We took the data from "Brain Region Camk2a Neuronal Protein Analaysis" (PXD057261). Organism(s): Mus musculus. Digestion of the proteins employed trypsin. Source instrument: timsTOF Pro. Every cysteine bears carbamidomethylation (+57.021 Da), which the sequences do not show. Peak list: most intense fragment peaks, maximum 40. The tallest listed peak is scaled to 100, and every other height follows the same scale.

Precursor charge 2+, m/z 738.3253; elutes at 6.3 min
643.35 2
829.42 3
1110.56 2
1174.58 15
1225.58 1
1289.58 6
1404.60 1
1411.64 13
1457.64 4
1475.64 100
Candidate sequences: {"ADDPTM[Oxidation]GEGPDKAR": 0.90}
Mods: oxidation on M6; Elemental formula: C58H94N18O25S; Theoretical neutral mass: 1474.6358 Da; Mass error: +0.2 ppm; Bond coverage: 4 of 13; Neutral mass: 1474.636 Da; Order not shown by the fragments: D3-M6, G7-E8, G9-R14
Explained peaks: y6 = 643.35, y8 = 829.42, y12 = 1289.58, y13 = 1404.60, y12-CH4SO = 1225.58, prec = 1475.64